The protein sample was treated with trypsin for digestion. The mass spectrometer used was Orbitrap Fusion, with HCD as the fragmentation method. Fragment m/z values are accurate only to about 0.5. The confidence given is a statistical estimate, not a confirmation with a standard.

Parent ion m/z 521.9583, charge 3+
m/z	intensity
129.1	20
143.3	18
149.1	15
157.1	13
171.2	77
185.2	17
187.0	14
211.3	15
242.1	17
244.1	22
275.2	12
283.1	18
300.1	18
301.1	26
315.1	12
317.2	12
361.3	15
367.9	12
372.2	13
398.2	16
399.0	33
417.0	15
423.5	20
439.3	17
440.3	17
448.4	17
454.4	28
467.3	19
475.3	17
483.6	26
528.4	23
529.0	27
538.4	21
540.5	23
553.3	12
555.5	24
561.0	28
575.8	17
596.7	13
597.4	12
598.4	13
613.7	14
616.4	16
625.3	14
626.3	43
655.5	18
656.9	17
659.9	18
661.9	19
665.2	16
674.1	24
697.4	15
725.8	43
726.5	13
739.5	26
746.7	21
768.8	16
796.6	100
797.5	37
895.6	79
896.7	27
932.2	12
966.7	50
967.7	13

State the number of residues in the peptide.
Number of residues: 17.

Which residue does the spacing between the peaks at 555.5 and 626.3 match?
The peaks are 70.8 apart, matching alanine (A) with residue mass 71.0.

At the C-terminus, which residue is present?
That is arginine (R).

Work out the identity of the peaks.
317.2 y3; 454.4 y4; 555.5 y5; 626.3 y6; 739.5 y7; 796.6 y8; 399.0 y8++; 895.6 y9; 448.4 y9++; 966.7 y10; 540.5 y11++; 575.8 y12++; 661.9 y14++; 697.4 y15++; 725.8 y16++; 171.2 b2; 242.1 b3; 598.4 b7; 659.9 b15++; 538.4 y5-NH3; 143.3 a2; 797.5 y8 iso1; 896.7 y9 iso1; 967.7 y10 iso1

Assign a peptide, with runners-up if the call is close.
IGAGDALAVGLATHAAR - 0.99

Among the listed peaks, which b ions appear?
b2, b3, b7 and b15.

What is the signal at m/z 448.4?
m/z 448.4 represents y9++, namely the last 9 residues (VGLATHAAR), charge 2+.

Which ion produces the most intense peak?
m/z 796.6 is due to y8, that is, the last 8 residues (GLATHAAR), charge 1+.

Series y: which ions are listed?
y3, y4, y5, y6, y7, y8, y9, y10, y11, y12, y14, y15 and y16.